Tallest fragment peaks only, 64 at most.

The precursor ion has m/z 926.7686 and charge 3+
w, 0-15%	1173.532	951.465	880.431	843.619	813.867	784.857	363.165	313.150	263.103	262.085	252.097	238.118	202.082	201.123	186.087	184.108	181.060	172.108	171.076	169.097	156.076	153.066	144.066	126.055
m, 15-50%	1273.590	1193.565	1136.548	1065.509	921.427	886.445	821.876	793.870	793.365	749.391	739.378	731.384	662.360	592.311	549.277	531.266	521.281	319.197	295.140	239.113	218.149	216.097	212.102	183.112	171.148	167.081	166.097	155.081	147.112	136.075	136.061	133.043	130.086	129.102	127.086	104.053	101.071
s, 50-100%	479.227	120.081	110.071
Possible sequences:
  HTGPGVLSMANAGPNTN(+0.98)GSQFFIC(+57.02)TAK, probable
Intensity explained: 76%; Cleavages seen: 17 of 26; Taxon: Brugia malayi; Neutral mass: 2777.284 Da; Residues the ladder does not order: H1-T2, G3-V6, P14-T16, N17-Q20
Annotated peaks: 101.071 (immonium Q); 104.053 (immonium M); 110.071 (immonium H); 120.081 (immonium F); 127.086 (GP-CO internal); 129.102 (y1-H2O); 130.086 (y1-NH3); 133.043 (immonium C(cam)); 147.112 (y1); 155.081 (GP internal); 184.108 (PN-CO internal); 186.087 (AN internal); 201.123 (y2-NH3); 212.102 (PN internal); 216.097 (NT internal); 218.149 (y2); 239.113 (b2); 262.085 (C(+57.02)T internal); 295.140 (PNT-H2O internal); 313.150 (PNT internal); 319.197 (y3); 363.165 (SQF internal); 479.227 (y4); 521.281 (a6); 531.266 (b6-H2O); 549.277 (b6); 592.311 (y5); 662.360 (b7); 731.384 (b8-H2O); 739.378 (y6); 749.391 (b8); 784.857 (y14-NH3++); 793.365 (y14++); 793.870 (y14++ isotope); 821.876 (y15++); 880.431 (b9); 886.445 (y7); 951.465 (b10); 1065.509 (b11); 1136.548 (b12); 1193.565 (b13); 1273.590 (y11)

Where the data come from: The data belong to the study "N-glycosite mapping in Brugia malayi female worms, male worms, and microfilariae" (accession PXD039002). Material from Brugia malayi was analysed. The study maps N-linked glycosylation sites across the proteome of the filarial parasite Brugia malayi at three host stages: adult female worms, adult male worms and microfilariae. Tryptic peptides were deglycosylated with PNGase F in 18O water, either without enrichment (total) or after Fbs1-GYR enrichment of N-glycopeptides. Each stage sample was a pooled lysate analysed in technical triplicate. Sample conditions: material: microfilariae; time: microfilariae; treatment: PNGase F deglycosylation in 18O water; extract: total tryptic peptides (no enrichment). Protease: trypsin. The instrument was Q Exactive, and the fragmentation method was HCD.